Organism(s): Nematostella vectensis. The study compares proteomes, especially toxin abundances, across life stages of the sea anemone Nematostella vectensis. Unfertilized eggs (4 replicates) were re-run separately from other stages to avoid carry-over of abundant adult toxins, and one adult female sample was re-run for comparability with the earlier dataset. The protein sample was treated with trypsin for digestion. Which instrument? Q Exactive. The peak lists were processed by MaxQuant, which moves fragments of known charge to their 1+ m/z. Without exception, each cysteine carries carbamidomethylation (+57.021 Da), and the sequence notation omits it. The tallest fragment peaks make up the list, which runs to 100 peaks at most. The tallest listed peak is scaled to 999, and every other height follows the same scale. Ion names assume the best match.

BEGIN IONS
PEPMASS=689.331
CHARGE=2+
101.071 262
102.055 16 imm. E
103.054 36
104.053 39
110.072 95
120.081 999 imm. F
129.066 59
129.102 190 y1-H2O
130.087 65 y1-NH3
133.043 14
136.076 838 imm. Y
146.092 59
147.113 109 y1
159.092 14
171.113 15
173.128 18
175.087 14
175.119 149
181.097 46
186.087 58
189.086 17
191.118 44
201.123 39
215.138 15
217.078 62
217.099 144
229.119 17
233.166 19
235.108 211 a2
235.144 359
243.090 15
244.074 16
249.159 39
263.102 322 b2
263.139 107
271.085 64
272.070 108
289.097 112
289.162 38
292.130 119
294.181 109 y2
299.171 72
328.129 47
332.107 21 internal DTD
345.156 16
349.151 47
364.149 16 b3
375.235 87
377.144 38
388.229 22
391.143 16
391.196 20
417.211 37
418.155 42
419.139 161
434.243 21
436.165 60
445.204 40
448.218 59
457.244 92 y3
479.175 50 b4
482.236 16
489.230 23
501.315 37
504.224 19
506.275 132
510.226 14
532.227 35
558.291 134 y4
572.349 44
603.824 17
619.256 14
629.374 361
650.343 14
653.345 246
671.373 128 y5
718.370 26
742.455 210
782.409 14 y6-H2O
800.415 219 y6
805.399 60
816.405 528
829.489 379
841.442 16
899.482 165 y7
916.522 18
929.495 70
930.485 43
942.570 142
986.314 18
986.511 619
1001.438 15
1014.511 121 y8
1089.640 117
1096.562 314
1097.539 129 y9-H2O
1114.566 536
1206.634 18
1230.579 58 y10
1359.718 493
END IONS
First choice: FDTDVELTYFK
Est. probability: 0.99
Monoisotopic mass: 1376.6500 Da | Matched intensity: 35% | Cleavages seen: 10 of 10 | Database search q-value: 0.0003 | Protein: Cytoplasmic aconitate hydratase (NEMVEDRAFT_v1g93721, A7RU37)